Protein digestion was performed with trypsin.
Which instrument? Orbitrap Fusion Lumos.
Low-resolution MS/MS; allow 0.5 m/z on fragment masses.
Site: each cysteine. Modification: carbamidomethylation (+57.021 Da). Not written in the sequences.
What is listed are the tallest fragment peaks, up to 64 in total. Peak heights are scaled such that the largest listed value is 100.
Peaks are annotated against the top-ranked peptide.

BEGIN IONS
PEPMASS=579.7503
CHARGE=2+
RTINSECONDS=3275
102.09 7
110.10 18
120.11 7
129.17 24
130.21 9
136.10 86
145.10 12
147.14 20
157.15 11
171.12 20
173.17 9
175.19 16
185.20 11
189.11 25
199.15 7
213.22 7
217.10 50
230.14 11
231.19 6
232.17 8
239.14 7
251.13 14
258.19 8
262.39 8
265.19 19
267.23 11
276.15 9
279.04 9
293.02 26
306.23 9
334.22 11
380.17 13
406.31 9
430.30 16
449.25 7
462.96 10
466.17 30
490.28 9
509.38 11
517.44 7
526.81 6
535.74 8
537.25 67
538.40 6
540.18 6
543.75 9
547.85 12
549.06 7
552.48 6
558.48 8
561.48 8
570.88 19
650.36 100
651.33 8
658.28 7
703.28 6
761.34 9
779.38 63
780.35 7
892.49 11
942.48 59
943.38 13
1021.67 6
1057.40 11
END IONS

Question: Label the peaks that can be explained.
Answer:
mz,ion
175.19,y1 +R
306.23,y2 +M
466.17,y3 +C
537.25,y4 +A
650.36,y5 +L
779.38,y6 +E
942.48,y7 +Y
1057.40,y8 +D
217.10,b2 +TD
380.17,b3 +Y
157.15,y1-H2O
449.25,y3-NH3
761.34,y6-H2O
199.15,b2-H2O
189.11,a2
570.88,prec-H2O++
136.10,immonium Y
538.40,y4 isotope
651.33,y5 isotope
780.35,y6 isotope
943.38,y7 isotope

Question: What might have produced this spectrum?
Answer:
  TDYELACMR (near certain, 99%)

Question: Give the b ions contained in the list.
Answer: b2 and b3.

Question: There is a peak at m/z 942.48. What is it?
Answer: The signal at m/z 942.48 corresponds to y7, namely the last 7 residues (YELACMR), charge 1+.

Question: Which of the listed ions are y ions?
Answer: y1, y2, y3, y4, y5, y6, y7 and y8.

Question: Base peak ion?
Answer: For m/z 650.36, the assignment is y5: the last 5 residues (LACMR), charge 1+.